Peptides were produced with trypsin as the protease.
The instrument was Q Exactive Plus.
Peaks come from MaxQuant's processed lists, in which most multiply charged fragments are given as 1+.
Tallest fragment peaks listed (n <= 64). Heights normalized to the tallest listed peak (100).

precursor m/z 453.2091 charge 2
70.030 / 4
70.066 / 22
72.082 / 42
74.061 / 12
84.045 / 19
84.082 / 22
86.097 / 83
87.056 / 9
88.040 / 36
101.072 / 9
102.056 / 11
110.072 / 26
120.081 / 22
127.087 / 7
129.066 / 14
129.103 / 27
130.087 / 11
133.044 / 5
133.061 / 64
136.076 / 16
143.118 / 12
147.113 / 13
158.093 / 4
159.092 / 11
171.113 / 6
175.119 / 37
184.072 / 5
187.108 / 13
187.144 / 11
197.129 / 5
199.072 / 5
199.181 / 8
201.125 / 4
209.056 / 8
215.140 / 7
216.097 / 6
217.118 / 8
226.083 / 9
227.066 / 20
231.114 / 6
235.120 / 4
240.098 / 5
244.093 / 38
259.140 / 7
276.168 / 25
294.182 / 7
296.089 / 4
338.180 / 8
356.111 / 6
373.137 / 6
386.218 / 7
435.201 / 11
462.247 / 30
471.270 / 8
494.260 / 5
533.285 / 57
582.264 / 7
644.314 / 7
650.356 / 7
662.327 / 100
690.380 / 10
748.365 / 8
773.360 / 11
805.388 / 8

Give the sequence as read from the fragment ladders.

The neutral mass is 904.404 Da for the 2+ precursor at m/z 453.2091.

The y series goes from the C-terminus, and its starting value is water plus a proton (19.018):
y1 175.119: +156.101 = R
y2 276.168: +101.049 = T
y3 462.247: +186.079 = W
y4 533.285: +71.038 = A
y5 662.327: +129.042 = E
Subtract the last y ion from the whole peptide (MH+): 243.08 = a gap that fits D + Q, or E + N, or G + W (order open)

b ladder, starting at 1.007 for a proton, read from the N-terminus:
b2 244.093: +243.086 = a gap that fits D + Q, or E + N, or G + W (order open)
b3 373.137: +129.044 = E

These singly charged ions give only part of the sequence: {243.086}EAWTR.

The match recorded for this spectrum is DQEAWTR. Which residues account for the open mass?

DQ accounts for the 243.086 gap (calc. 243.086).
Whole peptide: calculated 904.404 Da, measured 904.404.

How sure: 99%
Annotated peaks:
y1	175.12
y2	276.17
y3	462.25
y4	533.29
y5	662.33
b2	244.09
b3	373.14
y1-NH3	158.09
y2-NH3	259.14
y5-H2O	644.31
y6-NH3	773.36
b2-H2O	226.08
b2-NH3	227.07
b3-NH3	356.11
a1	88.04
a2	216.10
immonium T	74.06
immonium E-H2O	84.05
immonium Q	101.07
immonium E	102.06
immonium W	159.09